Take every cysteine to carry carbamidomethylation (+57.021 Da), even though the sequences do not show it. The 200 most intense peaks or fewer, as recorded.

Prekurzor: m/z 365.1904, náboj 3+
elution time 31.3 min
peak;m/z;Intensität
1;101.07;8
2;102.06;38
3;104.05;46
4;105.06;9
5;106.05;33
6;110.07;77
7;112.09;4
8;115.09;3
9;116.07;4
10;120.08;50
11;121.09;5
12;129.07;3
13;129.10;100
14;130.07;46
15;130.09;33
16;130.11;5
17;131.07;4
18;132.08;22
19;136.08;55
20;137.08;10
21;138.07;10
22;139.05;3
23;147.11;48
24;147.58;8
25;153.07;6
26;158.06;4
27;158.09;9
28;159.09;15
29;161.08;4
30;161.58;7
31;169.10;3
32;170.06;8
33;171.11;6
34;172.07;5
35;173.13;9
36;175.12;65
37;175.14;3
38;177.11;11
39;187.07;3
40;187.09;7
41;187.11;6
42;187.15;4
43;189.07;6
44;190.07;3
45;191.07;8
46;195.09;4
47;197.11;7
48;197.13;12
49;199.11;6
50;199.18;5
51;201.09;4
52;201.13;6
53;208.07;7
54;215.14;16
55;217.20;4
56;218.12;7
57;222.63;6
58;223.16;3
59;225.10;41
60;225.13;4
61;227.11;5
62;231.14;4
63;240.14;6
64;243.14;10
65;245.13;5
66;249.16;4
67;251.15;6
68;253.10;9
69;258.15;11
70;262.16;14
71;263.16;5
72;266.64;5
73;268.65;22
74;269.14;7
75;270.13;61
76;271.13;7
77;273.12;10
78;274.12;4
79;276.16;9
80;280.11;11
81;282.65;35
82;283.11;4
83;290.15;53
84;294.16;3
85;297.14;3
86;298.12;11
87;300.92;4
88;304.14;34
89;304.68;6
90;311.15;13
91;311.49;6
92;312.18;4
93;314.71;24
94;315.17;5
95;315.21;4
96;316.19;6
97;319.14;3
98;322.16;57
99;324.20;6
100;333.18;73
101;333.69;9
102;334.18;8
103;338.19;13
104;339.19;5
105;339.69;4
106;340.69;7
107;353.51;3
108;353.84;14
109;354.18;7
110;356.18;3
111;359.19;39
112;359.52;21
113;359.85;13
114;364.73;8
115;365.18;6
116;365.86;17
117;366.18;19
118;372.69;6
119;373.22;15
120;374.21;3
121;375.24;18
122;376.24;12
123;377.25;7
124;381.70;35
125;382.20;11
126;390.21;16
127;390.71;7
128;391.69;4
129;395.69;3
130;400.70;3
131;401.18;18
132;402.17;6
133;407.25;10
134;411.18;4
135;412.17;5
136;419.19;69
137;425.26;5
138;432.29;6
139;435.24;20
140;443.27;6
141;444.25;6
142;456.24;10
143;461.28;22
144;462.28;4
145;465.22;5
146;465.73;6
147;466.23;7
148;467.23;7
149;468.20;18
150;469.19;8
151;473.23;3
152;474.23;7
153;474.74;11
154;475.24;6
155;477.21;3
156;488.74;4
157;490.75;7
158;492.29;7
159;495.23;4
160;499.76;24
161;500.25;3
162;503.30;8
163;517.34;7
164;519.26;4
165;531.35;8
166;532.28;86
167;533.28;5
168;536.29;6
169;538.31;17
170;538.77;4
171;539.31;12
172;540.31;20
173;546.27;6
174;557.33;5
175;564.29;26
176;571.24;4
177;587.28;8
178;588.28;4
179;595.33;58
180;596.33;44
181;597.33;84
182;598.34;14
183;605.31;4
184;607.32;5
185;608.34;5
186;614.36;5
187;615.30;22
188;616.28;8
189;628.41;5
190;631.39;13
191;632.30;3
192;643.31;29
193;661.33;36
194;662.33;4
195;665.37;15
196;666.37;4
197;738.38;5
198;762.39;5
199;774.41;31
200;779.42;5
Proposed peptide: QWNGFKGEK, 99%
Mods: none
Chemical formula: C50H72N14O14
Error: +12.9 ppm
Share of listed intensity explained: 25%
Neutral mass: 1092.549 Da
Order not shown by the fragments: Q1-W2
Annotation: y1 (147.11) | y2 (276.16) | y3 (333.18) | y4 (461.28) | y4++ (231.14) | y5 (608.34) | y5++ (304.68) | y6 (665.37) | y7 (779.42) | y7++ (390.21) | b8++ (474.23) | y1-H2O (129.10) | y1-NH3 (130.09) | y2-H2O (258.15) | y3-H2O (315.17) | y4-H2O (443.27) | y4-NH3 (444.25) | y4-NH3++ (222.63) | y7-NH3 (762.39) | y7-NH3++ (381.70) | y8-NH3++ (474.74) | b2-H2O (297.14) | b2-NH3 (298.12) | b3-H2O (411.18) | b3-NH3 (412.17) | b4-H2O (468.20) | b4-NH3 (469.19) | b7-H2O++ (400.70) | b8-H2O++ (465.22) | a1 (101.07) | parent-H2O+++ (359.19) | internal NGF (319.14) | imm. E (102.06) | imm. F (120.08) | imm. W (159.09) | imm. F 13C (121.09) | y1-H2O 13C (130.11) | parent-H2O+++ 13C (359.52) | parent-H2O+++ 13C2 (359.85) | y7-NH3++ 13C (382.20) | y4 13C (462.28) | y8-NH3++ 13C (475.24) | y6 13C (666.37)

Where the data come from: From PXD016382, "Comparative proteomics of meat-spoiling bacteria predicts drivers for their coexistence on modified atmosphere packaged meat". Recorded for this sample: material: bacterial cells; medium: meat simulation medium; time: exponential growth phase. The digestion used trypsin. Acquisition details: instrument Q Exactive HF-X, fragmentation HCD.